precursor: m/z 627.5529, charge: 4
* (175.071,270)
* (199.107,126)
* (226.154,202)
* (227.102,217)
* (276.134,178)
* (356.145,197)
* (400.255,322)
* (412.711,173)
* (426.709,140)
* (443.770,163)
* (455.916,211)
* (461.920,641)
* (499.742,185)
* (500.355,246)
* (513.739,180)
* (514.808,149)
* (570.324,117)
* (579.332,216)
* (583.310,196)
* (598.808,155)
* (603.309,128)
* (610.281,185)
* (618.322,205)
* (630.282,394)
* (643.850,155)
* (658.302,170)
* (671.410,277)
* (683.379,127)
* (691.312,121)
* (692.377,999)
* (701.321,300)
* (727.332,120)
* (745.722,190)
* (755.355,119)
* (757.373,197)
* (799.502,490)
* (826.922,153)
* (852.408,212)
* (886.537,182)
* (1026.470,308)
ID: unassigned
Neutral mass: 2506.182 Da

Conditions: Source organism: Mus musculus. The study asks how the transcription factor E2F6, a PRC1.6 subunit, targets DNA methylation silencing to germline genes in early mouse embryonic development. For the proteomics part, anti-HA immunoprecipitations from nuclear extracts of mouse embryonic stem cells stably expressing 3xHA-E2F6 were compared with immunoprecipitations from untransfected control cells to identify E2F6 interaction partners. The sample: strain: E14TG2a embryonic stem cells; material: nuclear extract; genotype: 3xHA-E2F6 expressing; treatment: anti-HA immunoprecipitation. The instrument in this experiment was Q Exactive Plus.